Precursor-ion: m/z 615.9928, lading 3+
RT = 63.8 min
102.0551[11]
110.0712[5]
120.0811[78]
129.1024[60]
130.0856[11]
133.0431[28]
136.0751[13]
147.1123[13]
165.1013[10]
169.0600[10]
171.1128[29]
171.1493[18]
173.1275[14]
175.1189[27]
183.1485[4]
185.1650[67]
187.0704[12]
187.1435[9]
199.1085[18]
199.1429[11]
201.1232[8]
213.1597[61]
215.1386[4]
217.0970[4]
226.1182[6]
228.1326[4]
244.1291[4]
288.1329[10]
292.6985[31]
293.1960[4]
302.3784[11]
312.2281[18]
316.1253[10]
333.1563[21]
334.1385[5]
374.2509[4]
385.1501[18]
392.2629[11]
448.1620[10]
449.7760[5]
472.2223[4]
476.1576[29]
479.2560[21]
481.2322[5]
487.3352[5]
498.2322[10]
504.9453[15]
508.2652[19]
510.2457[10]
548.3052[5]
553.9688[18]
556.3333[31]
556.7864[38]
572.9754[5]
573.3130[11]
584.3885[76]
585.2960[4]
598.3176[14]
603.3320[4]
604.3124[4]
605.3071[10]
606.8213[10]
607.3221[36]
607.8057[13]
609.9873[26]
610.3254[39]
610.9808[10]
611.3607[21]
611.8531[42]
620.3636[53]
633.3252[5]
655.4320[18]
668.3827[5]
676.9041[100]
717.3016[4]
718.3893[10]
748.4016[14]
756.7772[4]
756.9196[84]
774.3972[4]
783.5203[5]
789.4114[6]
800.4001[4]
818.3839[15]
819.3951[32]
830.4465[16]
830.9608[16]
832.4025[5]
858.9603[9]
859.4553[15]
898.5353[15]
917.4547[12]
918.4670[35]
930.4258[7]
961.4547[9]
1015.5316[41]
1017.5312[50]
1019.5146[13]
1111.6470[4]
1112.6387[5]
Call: EGFC(+57.02)LQNVDKAPLAKR (confidence 99%)
PTMs: carbamidomethylation on C4 | Monoisotopic mass: 1844.9567 Da | Cleavages seen: 13 of 15 | From protein: Ribosomal protein S6 kinase alpha-5 (RPS6KA5, O75582) | Protein positions: 728-743 | Neutral mass: 1844.957 Da | Order taken from the database: N7-V8, A14-K15
Annotation: 102.0551 a1 | 120.0811 F immonium | 133.0431 C(cam) immonium | 169.0600 b2-H2O | 175.1189 y1 | 187.0704 b2 | 244.1291 int. DK | 292.6985 y5++ | 316.1253 b3-H2O | 334.1385 b3 | 374.2509 y3 | 392.2629 y7++ | 449.7760 y8++ | 476.1576 b4-H2O | 487.3352 y4 | 504.9453 y13+++ | 553.9688 y14+++ | 556.3333 y10++ | 572.9754 y15+++ | 584.3885 y5 | 609.9873 prec-H2O+++ | 610.3254 prec-NH3+++ | 611.3607 y11-H2O++ | 611.8531 y11-NH3++ | 620.3636 y11++ | 655.4320 y6 | 668.3827 y12-NH3++ | 676.9041 y12++ | 717.3016 b6-H2O | 748.4016 y13-NH3++ | 756.9196 y13++ | 783.5203 y7 | 830.4465 y14++ | 858.9603 y15++ | 859.4553 y15++ iso1 | 898.5353 y8 | 930.4258 b8-H2O | 1111.6470 y10

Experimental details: In terms of species, the sample is from Homo sapiens. Sample conditions: material: cultured breast cancer cells. The proteins underwent trypsin digestion. Fragmentation used: HCD.